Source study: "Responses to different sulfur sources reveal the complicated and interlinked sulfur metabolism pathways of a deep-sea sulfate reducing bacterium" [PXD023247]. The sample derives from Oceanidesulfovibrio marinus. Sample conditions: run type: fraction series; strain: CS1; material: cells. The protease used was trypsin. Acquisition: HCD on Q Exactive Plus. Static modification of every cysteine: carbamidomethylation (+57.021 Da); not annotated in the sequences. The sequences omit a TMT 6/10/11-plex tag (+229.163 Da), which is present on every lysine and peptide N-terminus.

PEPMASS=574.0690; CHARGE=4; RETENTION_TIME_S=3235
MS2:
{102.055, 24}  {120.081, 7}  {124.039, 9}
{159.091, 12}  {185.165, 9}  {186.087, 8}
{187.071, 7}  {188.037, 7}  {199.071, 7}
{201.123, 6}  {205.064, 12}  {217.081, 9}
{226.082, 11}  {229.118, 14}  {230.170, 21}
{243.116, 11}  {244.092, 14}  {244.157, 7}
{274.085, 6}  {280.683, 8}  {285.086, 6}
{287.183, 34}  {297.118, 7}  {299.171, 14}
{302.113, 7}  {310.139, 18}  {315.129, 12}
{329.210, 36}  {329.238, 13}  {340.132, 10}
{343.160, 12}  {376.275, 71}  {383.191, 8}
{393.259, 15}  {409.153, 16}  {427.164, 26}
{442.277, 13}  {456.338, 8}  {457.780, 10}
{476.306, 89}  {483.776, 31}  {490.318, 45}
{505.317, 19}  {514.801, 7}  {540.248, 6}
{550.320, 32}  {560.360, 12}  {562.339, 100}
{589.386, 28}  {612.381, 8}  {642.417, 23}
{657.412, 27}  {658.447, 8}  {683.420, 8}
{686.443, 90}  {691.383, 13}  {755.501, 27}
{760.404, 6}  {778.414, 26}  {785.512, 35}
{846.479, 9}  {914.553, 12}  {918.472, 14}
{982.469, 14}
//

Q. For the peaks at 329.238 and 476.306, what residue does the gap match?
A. A difference of 147.068 is observed; it matches phenylalanine (F), residue mass 147.068.

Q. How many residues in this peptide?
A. 17 residues in total.

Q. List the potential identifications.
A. {"VFPIVENALVGM[Oxidation]SEGEK": "99%"}

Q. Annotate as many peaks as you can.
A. imm(E) = 102.055; imm(F) = 120.081; internal NA = 186.087; internal EG = 187.071; internal SE-H2O = 199.071; internal VE-CO = 201.123; internal GM[Oxidation] = 205.064; internal SE = 217.081; internal EN-H2O = 226.082; internal VE = 229.118; tag ion = 230.170; internal EN = 244.092; y2-H2O(2+) = 244.157; internal ENA-H2O = 297.118; internal NAL = 299.171; internal ENA = 315.129; b1 = 329.238; internal VEN = 343.160; y1 = 376.275; b2 = 476.306; y2 = 505.317; y3 = 562.339; a4 = 658.447; b4 = 686.443; y4 = 691.383; y5-H2O = 760.404; y5 = 778.414; b5 = 785.512; b6 = 914.553; y7-CH4SO = 918.472; y7 = 982.469
Probably mixed in: ILWLPPDPPSK, charge 3, m/z 574.35; its peaks: b2 = 456.338; y3 = 560.360; b3 = 642.417; y4 = 657.412; b4 = 755.501